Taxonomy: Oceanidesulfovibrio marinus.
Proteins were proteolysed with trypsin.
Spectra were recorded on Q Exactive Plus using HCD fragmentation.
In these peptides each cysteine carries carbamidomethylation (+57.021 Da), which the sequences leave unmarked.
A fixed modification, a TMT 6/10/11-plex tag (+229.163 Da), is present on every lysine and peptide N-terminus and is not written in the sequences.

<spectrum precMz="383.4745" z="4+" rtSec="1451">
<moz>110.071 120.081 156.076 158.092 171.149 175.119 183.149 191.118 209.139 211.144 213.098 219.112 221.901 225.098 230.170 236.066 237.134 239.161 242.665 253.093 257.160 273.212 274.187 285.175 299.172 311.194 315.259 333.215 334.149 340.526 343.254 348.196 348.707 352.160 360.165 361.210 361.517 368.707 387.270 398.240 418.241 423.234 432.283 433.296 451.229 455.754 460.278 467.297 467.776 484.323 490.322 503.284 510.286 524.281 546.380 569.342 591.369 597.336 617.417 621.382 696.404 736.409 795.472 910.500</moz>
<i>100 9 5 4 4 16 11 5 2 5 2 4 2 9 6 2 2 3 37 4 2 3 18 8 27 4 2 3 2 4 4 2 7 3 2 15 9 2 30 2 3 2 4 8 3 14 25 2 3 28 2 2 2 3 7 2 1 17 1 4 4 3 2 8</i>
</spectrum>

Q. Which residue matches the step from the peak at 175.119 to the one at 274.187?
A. A gap of 99.068 fits valine (V), residue mass 99.068.

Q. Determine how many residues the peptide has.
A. It has 11 residues.

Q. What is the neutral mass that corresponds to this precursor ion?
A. 1529.869 Da = 4 × (m/z − 1.00728).

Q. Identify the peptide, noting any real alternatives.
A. MVHVVDHPLVR
Confidence in the match: firm, 99%

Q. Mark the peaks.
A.
- 110.071: imm(H)
- 158.092: y1-NH3+
- 175.119: y1+
- 183.149: int PL-CO
- 209.139: int VH-CO
- 211.144: int PL
- 225.098: int DH-CO
- 230.170: tag ion
- 237.134: int VH
- 242.665: y4++
- 253.093: int DH
- 257.160: y2-NH3+
- 274.187: y2+
- 299.172: b3++
- 311.194: y5++
- 333.215: a1+
- 348.707: b4++
- 352.160: int VDH
- 361.210: b1+
- 368.707: y6++
- 387.270: y3+
- 398.240: b5++
- 418.241: y7++
- 432.283: a2+
- 451.229: int HVVD
- 455.754: b6++
- 460.278: b2+
- 467.297: y4-NH3+
- 467.776: y8++
- 484.323: y4+
- 524.281: b7++
- 569.342: a3+
- 597.336: b3+
- 621.382: y5+
- 696.404: b4+
- 736.409: y6+
- 795.472: b5+
- 910.500: b6+

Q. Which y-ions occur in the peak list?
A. y1, y2, y3, y4, y5, y6, y7 and y8.

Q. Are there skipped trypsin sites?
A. No missed cleavages.